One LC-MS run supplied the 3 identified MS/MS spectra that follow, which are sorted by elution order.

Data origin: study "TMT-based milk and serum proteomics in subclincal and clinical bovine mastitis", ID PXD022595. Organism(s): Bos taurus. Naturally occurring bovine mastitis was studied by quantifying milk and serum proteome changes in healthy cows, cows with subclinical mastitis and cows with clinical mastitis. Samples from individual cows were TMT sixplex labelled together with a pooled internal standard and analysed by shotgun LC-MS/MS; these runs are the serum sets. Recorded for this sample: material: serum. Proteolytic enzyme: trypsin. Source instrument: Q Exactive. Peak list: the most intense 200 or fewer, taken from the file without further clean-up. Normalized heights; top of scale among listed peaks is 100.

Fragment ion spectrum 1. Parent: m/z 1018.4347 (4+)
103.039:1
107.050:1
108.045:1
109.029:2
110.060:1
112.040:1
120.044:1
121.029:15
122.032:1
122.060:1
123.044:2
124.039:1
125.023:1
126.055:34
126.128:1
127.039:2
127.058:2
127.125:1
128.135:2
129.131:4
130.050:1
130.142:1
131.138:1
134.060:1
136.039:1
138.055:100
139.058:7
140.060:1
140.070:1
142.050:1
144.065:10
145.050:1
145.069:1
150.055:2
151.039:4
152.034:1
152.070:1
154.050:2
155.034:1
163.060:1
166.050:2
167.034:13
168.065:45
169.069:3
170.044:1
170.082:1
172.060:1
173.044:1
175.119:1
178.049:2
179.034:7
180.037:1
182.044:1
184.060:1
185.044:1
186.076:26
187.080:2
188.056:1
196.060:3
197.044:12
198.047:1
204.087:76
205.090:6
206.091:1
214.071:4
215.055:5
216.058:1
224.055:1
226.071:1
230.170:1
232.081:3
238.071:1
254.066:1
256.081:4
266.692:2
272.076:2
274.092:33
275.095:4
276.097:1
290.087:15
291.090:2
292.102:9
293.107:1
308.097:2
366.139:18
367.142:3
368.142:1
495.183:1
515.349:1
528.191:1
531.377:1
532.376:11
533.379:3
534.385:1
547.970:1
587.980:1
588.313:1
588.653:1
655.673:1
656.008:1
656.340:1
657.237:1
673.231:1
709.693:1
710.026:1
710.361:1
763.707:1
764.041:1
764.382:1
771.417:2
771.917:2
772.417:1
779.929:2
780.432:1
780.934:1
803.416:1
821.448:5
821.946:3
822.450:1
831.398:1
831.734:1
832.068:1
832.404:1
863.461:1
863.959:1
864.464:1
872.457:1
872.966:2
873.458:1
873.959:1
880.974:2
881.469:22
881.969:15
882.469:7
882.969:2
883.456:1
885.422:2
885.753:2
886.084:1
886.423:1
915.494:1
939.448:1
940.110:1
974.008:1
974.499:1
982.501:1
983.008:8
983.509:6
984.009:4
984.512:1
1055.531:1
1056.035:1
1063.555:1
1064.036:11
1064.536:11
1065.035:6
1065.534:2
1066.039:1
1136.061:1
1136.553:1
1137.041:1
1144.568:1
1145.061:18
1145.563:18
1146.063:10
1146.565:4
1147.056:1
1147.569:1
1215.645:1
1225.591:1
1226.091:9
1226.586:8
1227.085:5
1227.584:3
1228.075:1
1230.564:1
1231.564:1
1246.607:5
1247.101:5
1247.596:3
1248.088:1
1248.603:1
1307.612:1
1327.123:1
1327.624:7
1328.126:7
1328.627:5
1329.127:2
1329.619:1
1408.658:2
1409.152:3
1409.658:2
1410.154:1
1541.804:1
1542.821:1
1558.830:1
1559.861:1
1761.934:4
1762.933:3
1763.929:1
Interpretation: [TMT6plex]-N[Glycan:HexNAc4Hex5NeuAc2NeuGc1]ATQHMDK[TMT6plex]R (highly likely, 90%)
Interpreted peaks: 126.128 [reporter], 127.125 [reporter], 128.135 [reporter], 129.131 [reporter], 130.142 [reporter], 131.138 [reporter], 138.055 [ox HexNAc fragment], 139.058 [ox HexNAc fragment M+1], 140.060 [ox HexNAc fragment M+2], 144.065 [ox HexNAc fragment], 145.069 [ox HexNAc fragment M+1], 168.065 [ox HexNAc-2H2O], 169.069 [ox HexNAc-2H2O M+1], 175.119 [y1], 186.076 [ox HexNAc-H2O], 187.080 [ox HexNAc-H2O M+1], 204.087 [ox HexNAc], 205.090 [ox HexNAc M+1], 230.170 [tag ion], 266.692 [y2++], 274.092 [ox NeuAc-H2O], 275.095 [ox NeuAc-H2O M+1], 276.097 [ox NeuAc-H2O M+2], 290.087 [ox NeuGc-H2O], 291.090 [ox NeuGc-H2O M+1], 292.102 [ox NeuAc], 293.107 [ox NeuAc M+1], 308.097 [ox NeuGc], 366.139 [ox HexHexNAc], 367.142 [ox HexHexNAc M+1], 368.142 [ox HexHexNAc M+2], 532.376 [y2], 533.379 [y2 M+1], 534.385 [y2 M+2], 587.980 [Y1+++], 588.313 [Y1+++ M+1], 709.693 [Y3+++], 710.026 [Y3+++ M+1], 710.361 [Y3+++ M+2], 763.707 [Y4+++], 764.041 [Y4+++ M+1], 764.382 [Y4+++ M+2], 779.929 [Y0++], 780.432 [Y0++ M+1], 780.934 [Y0++ M+2], 881.469 [Y1++], 881.969 [Y1++ M+1], 882.469 [Y1++ M+2], 882.969 [Y1++ M+3], 983.008 [Y2++], 983.509 [Y2++ M+1], 984.009 [Y2++ M+2], 984.512 [Y2++ M+3], 1064.036 [Y3++], 1064.536 [Y3++ M+1], 1065.035 [Y3++ M+2], 1065.534 [Y3++ M+3], 1145.061 [Y4++], 1145.563 [Y4++ M+1], 1146.063 [Y4++ M+2], 1146.565 [Y4++ M+3], 1226.091 [Y5++], 1226.586 [Y5++ M+1], 1227.085 [Y5++ M+2], 1227.584 [Y5++ M+3], 1761.934 [Y1], 1762.933 [Y1 M+1], 1763.929 [Y1 M+2]

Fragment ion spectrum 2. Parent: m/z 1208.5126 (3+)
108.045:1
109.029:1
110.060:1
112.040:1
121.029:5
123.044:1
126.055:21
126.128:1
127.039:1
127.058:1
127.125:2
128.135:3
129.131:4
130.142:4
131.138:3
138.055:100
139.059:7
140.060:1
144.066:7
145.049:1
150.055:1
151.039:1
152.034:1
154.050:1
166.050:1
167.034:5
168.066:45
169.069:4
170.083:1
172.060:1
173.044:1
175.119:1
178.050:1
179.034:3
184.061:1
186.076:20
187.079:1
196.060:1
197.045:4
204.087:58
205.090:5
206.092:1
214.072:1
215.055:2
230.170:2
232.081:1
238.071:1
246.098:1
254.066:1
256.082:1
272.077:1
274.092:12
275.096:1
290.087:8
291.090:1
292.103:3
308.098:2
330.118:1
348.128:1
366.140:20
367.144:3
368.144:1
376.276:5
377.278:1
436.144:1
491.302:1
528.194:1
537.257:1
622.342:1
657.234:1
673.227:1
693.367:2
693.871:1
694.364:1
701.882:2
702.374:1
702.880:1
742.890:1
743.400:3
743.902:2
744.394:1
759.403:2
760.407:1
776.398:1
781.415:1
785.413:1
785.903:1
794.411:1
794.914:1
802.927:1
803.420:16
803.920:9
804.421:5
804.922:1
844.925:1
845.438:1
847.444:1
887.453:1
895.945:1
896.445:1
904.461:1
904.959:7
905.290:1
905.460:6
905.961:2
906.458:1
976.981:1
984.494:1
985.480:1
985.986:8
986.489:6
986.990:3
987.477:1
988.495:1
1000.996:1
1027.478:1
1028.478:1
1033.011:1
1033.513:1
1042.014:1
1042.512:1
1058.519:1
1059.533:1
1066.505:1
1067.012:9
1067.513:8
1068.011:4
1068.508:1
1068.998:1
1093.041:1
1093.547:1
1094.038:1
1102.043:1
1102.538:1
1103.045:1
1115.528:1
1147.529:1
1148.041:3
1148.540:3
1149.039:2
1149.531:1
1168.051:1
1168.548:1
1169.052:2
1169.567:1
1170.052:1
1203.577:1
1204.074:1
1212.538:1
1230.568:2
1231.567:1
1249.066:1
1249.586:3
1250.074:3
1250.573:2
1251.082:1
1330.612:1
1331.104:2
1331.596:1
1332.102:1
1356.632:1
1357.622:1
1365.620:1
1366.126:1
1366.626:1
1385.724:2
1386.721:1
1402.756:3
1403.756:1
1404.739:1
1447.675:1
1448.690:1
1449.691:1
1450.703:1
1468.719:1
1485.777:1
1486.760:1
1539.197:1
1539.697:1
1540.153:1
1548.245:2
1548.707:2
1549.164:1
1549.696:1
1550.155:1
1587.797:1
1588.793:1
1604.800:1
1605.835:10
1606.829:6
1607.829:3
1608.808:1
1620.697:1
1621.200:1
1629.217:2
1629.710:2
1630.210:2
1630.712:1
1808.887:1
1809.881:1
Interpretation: [TMT6plex]-N[Glycan:HexNAc4Hex5NeuAc1NeuGc1]ATQHMDK[TMT6plex] (highly likely, 90%)
Interpreted peaks: 126.128 [reporter], 127.125 [reporter], 128.135 [reporter], 129.131 [reporter], 130.142 [reporter], 131.138 [reporter], 138.055 [ox HexNAc fragment], 139.059 [ox HexNAc fragment M+1], 140.060 [ox HexNAc fragment M+2], 144.066 [ox HexNAc fragment], 168.066 [ox HexNAc-2H2O], 169.069 [ox HexNAc-2H2O M+1], 186.076 [ox HexNAc-H2O], 187.079 [ox HexNAc-H2O M+1], 204.087 [ox HexNAc], 205.090 [ox HexNAc M+1], 206.092 [ox HexNAc M+2], 230.170 [tag ion], 274.092 [ox NeuAc-H2O], 275.096 [ox NeuAc-H2O M+1], 290.087 [ox NeuGc-H2O], 291.090 [ox NeuGc-H2O M+1], 292.103 [ox NeuAc], 308.098 [ox NeuGc], 366.140 [ox HexHexNAc], 367.144 [ox HexHexNAc M+1], 368.144 [ox HexHexNAc M+2], 376.276 [y1], 377.278 [y1 M+1], 701.882 [Y0++], 759.403 [y4], 760.407 [y4 M+1], 803.420 [Y1++], 803.920 [Y1++ M+1], 804.421 [Y1++ M+2], 804.922 [Y1++ M+3], 904.959 [Y2++], 905.460 [Y2++ M+1], 905.961 [Y2++ M+2], 906.458 [Y2++ M+3], 985.986 [Y3++], 986.489 [Y3++ M+1], 986.990 [Y3++ M+2], 1067.012 [Y4++], 1067.513 [Y4++ M+1], 1068.011 [Y4++ M+2], 1068.508 [Y4++ M+3], 1148.041 [Y5++], 1148.540 [Y5++ M+1], 1149.039 [Y5++ M+2], 1149.531 [Y5++ M+3], 1402.756 [Y0], 1403.756 [Y0 M+1], 1605.835 [Y1], 1606.829 [Y1 M+1], 1607.829 [Y1 M+2]

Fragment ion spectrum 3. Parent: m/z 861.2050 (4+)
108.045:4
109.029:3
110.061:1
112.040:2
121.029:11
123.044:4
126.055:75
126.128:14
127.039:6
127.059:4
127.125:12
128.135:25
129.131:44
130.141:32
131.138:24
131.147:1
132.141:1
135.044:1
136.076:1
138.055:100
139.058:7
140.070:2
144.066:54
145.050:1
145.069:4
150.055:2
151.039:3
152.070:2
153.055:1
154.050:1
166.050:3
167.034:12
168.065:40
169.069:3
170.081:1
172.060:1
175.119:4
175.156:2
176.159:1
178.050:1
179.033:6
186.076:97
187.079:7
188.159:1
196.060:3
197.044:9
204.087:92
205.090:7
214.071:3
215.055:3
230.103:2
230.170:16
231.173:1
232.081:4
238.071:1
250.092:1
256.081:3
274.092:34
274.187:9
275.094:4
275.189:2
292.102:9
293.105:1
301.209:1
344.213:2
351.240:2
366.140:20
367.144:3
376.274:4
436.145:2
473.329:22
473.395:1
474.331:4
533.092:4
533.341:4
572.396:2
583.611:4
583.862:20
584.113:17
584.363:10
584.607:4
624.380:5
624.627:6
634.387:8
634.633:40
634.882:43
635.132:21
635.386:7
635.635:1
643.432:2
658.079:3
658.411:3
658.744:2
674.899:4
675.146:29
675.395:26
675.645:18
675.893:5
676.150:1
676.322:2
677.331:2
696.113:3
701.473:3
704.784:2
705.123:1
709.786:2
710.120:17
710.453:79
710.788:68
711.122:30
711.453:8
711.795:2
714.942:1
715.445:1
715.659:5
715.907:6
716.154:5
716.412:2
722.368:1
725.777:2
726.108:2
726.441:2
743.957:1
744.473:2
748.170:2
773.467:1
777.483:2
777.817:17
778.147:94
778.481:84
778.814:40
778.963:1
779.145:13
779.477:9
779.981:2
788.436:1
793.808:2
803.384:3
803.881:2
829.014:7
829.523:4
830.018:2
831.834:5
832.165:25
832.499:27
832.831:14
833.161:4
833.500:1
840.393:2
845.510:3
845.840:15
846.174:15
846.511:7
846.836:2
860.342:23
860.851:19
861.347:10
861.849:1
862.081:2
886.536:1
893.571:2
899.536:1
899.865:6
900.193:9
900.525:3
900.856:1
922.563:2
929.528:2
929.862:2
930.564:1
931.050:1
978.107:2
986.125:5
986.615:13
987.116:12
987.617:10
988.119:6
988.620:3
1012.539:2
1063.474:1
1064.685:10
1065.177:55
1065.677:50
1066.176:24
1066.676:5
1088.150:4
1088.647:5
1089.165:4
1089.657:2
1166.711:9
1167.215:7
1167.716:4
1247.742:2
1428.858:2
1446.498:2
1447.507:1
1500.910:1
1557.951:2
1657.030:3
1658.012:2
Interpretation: [TMT6plex]-NK[TMT6plex]PEK[TMT6plex]TTAVPK[TMT6plex] + O-linked sugar of composition HexNAc2Hex2NeuAc2 (+1312.455 Da) (site open) (highly likely, 90%)
Interpreted peaks: 126.128 [reporter], 127.125 [reporter], 128.135 [reporter], 129.131 [reporter], 130.141 [reporter], 131.138 [reporter], 131.147 [reporter], 132.141 [reporter M+1], 138.055 [ox HexNAc fragment], 139.058 [ox HexNAc fragment M+1], 144.066 [ox HexNAc fragment], 145.069 [ox HexNAc fragment M+1], 168.065 [ox HexNAc-2H2O], 169.069 [ox HexNAc-2H2O M+1], 186.076 [ox HexNAc-H2O], 187.079 [ox HexNAc-H2O M+1], 204.087 [ox HexNAc], 205.090 [ox HexNAc M+1], 230.170 [tag ion], 231.173 [tag ion M+1], 274.092 [ox NeuAc-H2O], 275.094 [ox NeuAc-H2O M+1], 292.102 [ox NeuAc], 293.105 [ox NeuAc M+1], 344.213 [b1], 351.240 [b2++], 366.140 [ox HexHexNAc], 367.144 [ox HexHexNAc M+1], 376.274 [y1], 473.329 [y2], 474.331 [y2 M+1], 533.092 [Y0++++], 533.341 [Y0++++ M+1], 572.396 [y3], 583.862 [Y1++++], 584.113 [Y1++++ M+1], 584.363 [int(K[TMT6plex]PE)], 643.432 [y4], 701.473 [b2], 710.453 [Y0+++], 710.788 [Y0+++ M+1], 711.122 [Y0+++ M+2], 711.453 [Y0+++ M+3], 714.942 [y9++], 715.445 [y9++ M+1], 744.473 [y5], 778.147 [Y1+++], 778.481 [Y1+++ M+1], 778.814 [Y1+++ M+2], 779.145 [Y1+++ M+3], 829.014 [b9++], 829.523 [b9++ M+1], 830.018 [b9++ M+2], 893.571 [y10++], 1065.177 [Y0++], 1065.677 [Y0++ M+1], 1066.176 [Y0++ M+2], 1066.676 [Y0++ M+3], 1166.711 [Y1++], 1167.215 [Y1++ M+1], 1167.716 [Y1++ M+2], 1557.951 [b8], 1657.030 [b9]